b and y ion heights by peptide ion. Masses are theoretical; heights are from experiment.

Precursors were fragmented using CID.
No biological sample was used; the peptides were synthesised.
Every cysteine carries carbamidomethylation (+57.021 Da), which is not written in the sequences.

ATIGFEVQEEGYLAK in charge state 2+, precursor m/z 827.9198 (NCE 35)
331.234 29 y3
343.198 4 b4
405.206 2 y7 2+
469.235 2 y8 2+
490.266 7 b5
494.297 13 y4
551.319 32 y5
583.290 8 y10 2+
619.309 10 b6
656.825 4 y11 2+
680.361 30 y6
685.335 11 y12 2+
718.377 19 b7
741.877 100 y13 2+
792.401 8 y14 2+
809.404 71 y7
846.436 8 b8
937.463 84 y8
975.478 12 b9
1036.531 77 y9
1104.521 13 b10
1161.542 10 b11
1165.573 77 y10
1312.642 29 y11
1324.606 17 b12
1369.663 48 y12
1437.690 14 b13
1482.747 3 y13
1508.727 13 b14

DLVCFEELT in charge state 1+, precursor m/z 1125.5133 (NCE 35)
635.286 3 b5
764.328 5 b6
798.334 4 y6
893.371 24 b7
897.402 2 y7
1006.455 100 b8

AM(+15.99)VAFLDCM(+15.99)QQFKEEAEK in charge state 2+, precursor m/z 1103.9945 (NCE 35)
605.278 50 y5
764.365 25 b7
880.441 25 y7
909.906 50 y14 2+
945.424 50 y15 2+
994.958 50 y16 2+
1008.500 25 y8
1030.942 50 b17 2+
1443.624 100 y11
1558.651 75 y12
1671.735 25 y13
1818.804 25 y14

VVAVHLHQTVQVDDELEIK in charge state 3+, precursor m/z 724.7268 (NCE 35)
270.181 7 b3
431.214 20 y7 2+
442.759 13 b8 2+
493.283 33 b9 2+
502.324 7 y4
506.309 7 b5
542.817 40 b10 2+
594.311 7 y10 2+
606.846 80 b11 2+
619.393 13 b6
631.366 13 y5
656.380 40 b12 2+
708.864 13 y12 2+
713.894 20 b13 2+
746.393 13 y6
756.452 13 b7
771.407 13 b14 2+
777.394 13 y13 2+
833.936 13 y14 2+
835.928 13 b15 2+
861.420 60 y7
884.510 7 b8
892.471 13 b16 2+
902.465 40 y15 2+
952.000 20 y16 2+
956.992 40 b17 2+
960.488 60 y8
985.558 7 b9
987.518 100 y17 2+
1013.534 13 b18 2+
1084.626 13 b10
1088.547 47 y9
1187.615 7 y10

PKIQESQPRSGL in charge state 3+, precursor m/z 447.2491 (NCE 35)
226.155 4 b2
234.152 2 b4 2+
265.158 15 y5 2+
276.155 1 y3
298.674 2 b5 2+
339.239 2 b3
342.190 12 b6 2+
372.704 2 y7 2+
406.219 23 b7 2+
432.257 6 y4
467.298 3 b4
501.254 1 y9 2+
529.309 100 y5
532.796 2 b9 2+
557.796 4 y10 2+
576.312 2 b10 2+
596.340 6 b5
604.823 14 b11 2+
621.844 4 y11 2+
657.368 8 y6
683.372 4 b6
744.400 3 y7
811.431 5 b7

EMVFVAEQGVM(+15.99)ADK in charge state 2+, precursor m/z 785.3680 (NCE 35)
261.090 4 b2
262.140 4 y2
333.177 11 y3
360.159 9 b3
480.212 28 y4
507.227 10 b4
532.258 2 y10 2+
579.281 9 y5
606.296 33 b5
636.302 48 y6
655.326 13 y12 2+
677.333 21 b6
720.847 2 y13 2+
764.361 28 y7
806.375 14 b7
893.403 42 y8
934.434 26 b8
964.440 100 y9
991.455 9 b9
1063.509 39 y10
1090.524 21 b10
1210.577 32 y11
1237.559 19 b11
1308.596 10 b12
1309.646 7 y12
1423.623 18 b13

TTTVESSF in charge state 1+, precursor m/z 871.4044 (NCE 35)
304.150 5 b3
340.150 7 y3
403.219 19 b4
469.193 35 y4
532.261 79 b5
568.261 23 y5
619.293 44 b6
669.309 33 y6
706.325 100 b7

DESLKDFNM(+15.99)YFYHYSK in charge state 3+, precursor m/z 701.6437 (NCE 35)
234.145 4 y2
245.077 11 b2
287.148 1 b5 2+
332.109 6 b3
344.661 4 b6 2+
349.169 2 y5 2+
397.208 19 y3
418.195 2 b7 2+
422.703 7 y6 2+
445.193 3 b4
475.217 4 b8 2+
504.235 12 y7 2+
534.267 13 y4
548.734 17 b9 2+
573.288 16 b5
577.752 10 y8 2+
630.266 19 b10 2+
634.774 8 y9 2+
688.315 17 b6
697.330 4 y5
708.308 4 y10 2+
765.822 12 y11 2+
785.332 3 b12 2+
829.869 30 y12 2+
835.383 7 b7
844.399 53 y6
853.861 8 b13 2+
886.411 14 y13 2+
929.927 100 y14 2+
935.393 16 b14 2+
949.426 14 b8
978.909 3 b15 2+
994.448 2 y15 2+
1007.462 28 y7
1096.462 10 b9
1154.498 2 y8
1259.525 4 b10
1268.541 1 y9
1406.593 2 b11

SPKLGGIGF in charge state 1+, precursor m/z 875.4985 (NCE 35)
313.187 7 b3
426.271 15 b4
450.235 1 y5
483.293 10 b5
540.314 12 b6
563.319 9 y6
653.398 99 b7
691.414 100 y7
710.420 35 b8
788.466 5 y8